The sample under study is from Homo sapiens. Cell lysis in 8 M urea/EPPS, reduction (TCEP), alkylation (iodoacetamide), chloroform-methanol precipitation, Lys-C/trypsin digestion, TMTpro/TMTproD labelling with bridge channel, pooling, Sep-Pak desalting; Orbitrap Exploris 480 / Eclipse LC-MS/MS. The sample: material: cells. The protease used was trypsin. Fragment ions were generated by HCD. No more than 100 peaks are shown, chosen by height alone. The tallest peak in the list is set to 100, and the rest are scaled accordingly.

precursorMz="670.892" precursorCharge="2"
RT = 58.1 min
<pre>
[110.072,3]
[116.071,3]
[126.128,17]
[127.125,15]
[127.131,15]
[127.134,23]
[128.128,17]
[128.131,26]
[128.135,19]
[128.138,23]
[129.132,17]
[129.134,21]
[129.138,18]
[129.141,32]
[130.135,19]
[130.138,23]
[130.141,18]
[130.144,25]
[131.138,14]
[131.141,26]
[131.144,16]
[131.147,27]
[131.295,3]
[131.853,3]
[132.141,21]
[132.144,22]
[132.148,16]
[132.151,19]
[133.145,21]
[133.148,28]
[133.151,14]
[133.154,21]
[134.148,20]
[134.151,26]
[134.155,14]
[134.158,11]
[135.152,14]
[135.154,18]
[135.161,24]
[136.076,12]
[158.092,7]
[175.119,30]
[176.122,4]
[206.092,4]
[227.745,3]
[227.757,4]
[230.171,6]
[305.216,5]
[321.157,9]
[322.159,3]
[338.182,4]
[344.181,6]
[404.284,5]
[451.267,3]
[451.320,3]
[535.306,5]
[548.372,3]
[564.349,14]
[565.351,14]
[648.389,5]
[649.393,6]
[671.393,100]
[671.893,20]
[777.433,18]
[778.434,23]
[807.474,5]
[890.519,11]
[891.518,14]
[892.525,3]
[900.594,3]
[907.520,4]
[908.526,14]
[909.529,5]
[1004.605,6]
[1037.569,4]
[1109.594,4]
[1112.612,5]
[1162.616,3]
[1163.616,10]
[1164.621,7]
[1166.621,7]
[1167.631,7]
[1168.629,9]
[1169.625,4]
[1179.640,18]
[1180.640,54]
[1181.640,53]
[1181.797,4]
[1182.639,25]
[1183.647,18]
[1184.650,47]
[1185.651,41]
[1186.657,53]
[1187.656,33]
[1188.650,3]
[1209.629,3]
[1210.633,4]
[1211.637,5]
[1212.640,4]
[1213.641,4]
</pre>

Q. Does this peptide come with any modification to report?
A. Yes, namely a TMTpro tag on the N-terminus.

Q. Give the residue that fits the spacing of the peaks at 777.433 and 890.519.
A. The spacing of 113.086 matches leucine or isoleucine (L/I), whose residue mass is 113.084.

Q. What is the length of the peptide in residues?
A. A total of 8 residues.

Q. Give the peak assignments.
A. 175.12 y_1 | 338.18 y_2 | 451.27 y_3 | 564.35 y_4 | 907.52 y_7 | 535.31 b_2 | 648.39 b_3 | 777.43 b_4 | 890.52 b_5 | 158.09 y_1-17 | 321.16 y_2-17 | 344.18 int. TLE | 136.08 imm Y | 305.22 tag ion | 126.13 reporter ion | 127.13 reporter ion | 127.13 reporter ion | 127.13 reporter ion | 128.13 reporter ion | 128.13 reporter ion | 128.14 reporter ion | 128.14 reporter ion | 129.13 reporter ion | 129.13 reporter ion | 129.14 reporter ion | 129.14 reporter ion | 130.14 reporter ion | 130.14 reporter ion | 130.14 reporter ion | 130.14 reporter ion | 131.14 reporter ion | 131.14 reporter ion | 131.14 reporter ion | 131.15 reporter ion | 132.14 reporter ion | 132.14 reporter ion | 132.15 reporter ion | 132.15 reporter ion | 133.15 reporter ion | 133.15 reporter ion | 133.15 reporter ion | 133.15 reporter ion | 134.15 reporter ion | 134.15 reporter ion | 134.16 reporter ion | 134.16 reporter ion | 135.15 reporter ion | 135.15 reporter ion | 135.16 reporter ion | 176.12 y_1 isotope | 322.16 y_2-17 isotope

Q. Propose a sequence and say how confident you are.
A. (+304.21)-ETLELLYR
Certainty: 99%
Other possibilities: none close

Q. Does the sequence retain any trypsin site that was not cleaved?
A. None were missed.

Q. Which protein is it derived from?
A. AP-4 complex subunit epsilon-1 (AP4E1, Q9UPM8), residues 392 to 399.

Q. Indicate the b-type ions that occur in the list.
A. b2, b3, b4 and b5.